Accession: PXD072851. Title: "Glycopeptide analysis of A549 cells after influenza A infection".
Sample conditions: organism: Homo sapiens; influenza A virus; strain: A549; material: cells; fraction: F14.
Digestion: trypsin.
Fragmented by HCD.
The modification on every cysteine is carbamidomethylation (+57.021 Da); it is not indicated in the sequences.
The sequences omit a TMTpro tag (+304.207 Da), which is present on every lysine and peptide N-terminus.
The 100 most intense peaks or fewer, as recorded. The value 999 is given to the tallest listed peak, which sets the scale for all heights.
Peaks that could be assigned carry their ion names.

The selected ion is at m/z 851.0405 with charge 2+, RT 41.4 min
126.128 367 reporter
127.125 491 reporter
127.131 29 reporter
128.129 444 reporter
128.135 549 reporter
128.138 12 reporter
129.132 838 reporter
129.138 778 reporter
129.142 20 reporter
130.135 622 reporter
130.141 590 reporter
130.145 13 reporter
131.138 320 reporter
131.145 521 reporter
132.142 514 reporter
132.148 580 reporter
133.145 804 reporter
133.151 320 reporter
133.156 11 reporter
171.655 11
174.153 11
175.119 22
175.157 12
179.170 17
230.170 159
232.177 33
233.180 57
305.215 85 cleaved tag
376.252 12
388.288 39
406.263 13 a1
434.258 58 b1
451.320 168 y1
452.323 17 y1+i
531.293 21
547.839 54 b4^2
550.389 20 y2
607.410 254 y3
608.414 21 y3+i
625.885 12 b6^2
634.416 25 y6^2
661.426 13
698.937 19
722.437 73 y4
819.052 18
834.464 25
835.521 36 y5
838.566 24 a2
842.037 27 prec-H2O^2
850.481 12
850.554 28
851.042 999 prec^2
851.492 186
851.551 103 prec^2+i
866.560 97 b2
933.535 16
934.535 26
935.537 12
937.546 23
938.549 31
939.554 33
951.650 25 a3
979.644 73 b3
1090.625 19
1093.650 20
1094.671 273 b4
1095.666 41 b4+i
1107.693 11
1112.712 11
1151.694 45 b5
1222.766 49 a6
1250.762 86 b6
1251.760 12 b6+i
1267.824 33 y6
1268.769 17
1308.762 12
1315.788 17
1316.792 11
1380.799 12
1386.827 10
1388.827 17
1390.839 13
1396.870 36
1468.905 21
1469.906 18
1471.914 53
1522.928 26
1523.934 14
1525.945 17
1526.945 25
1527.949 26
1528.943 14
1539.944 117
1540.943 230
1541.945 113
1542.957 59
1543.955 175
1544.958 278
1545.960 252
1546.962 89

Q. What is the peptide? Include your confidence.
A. EKIDGVK
Confidence: 99%

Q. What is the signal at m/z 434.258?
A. mz=434.258; ion=b1; description=the first residue (E), charge 1+

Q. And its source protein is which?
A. Hemagglutinin (HA, A0A3G2CCQ6, Influenza A), residues 518 to 524.

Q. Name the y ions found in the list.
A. y1, y2, y3, y4, y5 and y6.